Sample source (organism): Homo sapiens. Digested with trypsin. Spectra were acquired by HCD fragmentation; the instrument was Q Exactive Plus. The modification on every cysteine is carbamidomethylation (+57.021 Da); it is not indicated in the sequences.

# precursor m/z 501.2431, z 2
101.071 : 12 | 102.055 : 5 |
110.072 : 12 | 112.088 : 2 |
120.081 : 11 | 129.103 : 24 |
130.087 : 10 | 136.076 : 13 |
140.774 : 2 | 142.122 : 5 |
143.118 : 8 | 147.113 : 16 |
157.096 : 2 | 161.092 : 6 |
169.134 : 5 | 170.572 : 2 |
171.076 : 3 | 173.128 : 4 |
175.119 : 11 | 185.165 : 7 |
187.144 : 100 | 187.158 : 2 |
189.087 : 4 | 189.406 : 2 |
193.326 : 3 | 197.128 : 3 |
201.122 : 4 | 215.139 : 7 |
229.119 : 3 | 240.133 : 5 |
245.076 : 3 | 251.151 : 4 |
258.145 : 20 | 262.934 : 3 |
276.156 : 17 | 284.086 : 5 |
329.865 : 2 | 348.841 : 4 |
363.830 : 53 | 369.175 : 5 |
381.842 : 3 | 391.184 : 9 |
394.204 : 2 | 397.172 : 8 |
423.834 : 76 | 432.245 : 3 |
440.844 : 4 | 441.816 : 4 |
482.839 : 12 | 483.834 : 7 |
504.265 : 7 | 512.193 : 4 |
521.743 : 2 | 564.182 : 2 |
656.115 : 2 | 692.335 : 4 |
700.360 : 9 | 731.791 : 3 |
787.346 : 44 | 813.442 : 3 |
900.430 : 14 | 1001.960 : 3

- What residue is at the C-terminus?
  Residue: lysine (K).

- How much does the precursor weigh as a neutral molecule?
  1000.472 Da = 2 × (m/z − 1.00728).

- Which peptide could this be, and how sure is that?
  TICHVDEK
How sure: strong, 90%
Alternative assignments: none

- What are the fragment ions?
  - 147.11: y(1)+
- 276.16: y(2)+
- 391.18: y(3)+
- 787.35: y(6)+
- 900.43: y(7)+
- 215.14: b(2)+
- 129.10: y(1)-H2O+
- 130.09: y(1)-NH3+
- 258.15: y(2)-H2O+
- 197.13: b(2)-H2O+
- 187.14: a(2)+
- 245.08: internal-DE
- 512.19: internal-CHVD
- 102.06: Imm-E
- 110.07: Imm-H

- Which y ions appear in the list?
  y1, y2, y3, y6 and y7.

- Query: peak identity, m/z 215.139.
  The peak at m/z 215.139 belongs to b(2)+, i.e. the first 2 residues (TI), charge 1+.